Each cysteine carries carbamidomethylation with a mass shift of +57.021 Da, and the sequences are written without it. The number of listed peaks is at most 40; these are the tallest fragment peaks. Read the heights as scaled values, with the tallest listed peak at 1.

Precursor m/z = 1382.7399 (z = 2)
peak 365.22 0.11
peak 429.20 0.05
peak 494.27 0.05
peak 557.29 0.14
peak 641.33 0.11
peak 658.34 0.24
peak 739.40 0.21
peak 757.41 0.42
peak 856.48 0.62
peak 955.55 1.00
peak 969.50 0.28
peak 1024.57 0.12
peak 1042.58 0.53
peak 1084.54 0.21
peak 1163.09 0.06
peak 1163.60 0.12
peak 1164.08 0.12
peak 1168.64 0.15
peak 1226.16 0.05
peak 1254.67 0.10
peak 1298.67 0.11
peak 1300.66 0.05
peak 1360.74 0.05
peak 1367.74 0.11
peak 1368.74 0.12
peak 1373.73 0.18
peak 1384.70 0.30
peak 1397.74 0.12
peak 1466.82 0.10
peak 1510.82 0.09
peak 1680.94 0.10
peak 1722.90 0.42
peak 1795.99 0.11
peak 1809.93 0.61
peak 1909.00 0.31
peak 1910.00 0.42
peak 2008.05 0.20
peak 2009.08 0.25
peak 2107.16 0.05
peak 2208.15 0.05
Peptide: IAEDKTVVVSPDIVTIDLNTFEFAK (confidence 0.99)
Formula: C126H202N28O41
Monoisotopic mass: 2763.4582 Da
Error: +2.5 ppm
Source protein: Polypeptide N-acetylgalactosaminyltransferase 6 (GALNT6, Q8NCL4)
Position in protein: 286-310
Taxon: Homo sapiens
Precursor neutral mass: 2763.465 Da
Residues whose order the peaks leave open: I1-E3, P11-D12, T15-I16, L18-T20, F23-K25
Fragment assignments: [(365.22, "y3"), (494.27, "y4"), (641.33, "y5"), (969.50, "y8"), (1084.54, "y9"), (1298.67, "y11"), (1397.74, "y12"), (1510.82, "y13"), (1722.90, "y15"), (1809.93, "y16"), (1909.00, "y17"), (2008.05, "y18"), (2107.16, "y19"), (2208.15, "y20"), (1168.64, "y21^2+"), (1226.16, "y22^2+"), (429.20, "b4"), (557.29, "b5"), (658.34, "b6"), (757.41, "b7"), (856.48, "b8"), (955.55, "b9"), (1042.58, "b10"), (1254.67, "b12"), (1367.74, "b13"), (1466.82, "b14"), (1680.94, "b16"), (1795.99, "b17"), (739.40, "b7-18"), (1024.57, "b10-18"), (1300.66, "b24-18^2+"), (1373.73, "p-18^2+"), (1368.74, "b13 M+1"), (1910.00, "y17 M+1")]

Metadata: Sample organism: Homo sapiens. Digestion of the proteins employed trypsin. Precursor fragmentation: HCD.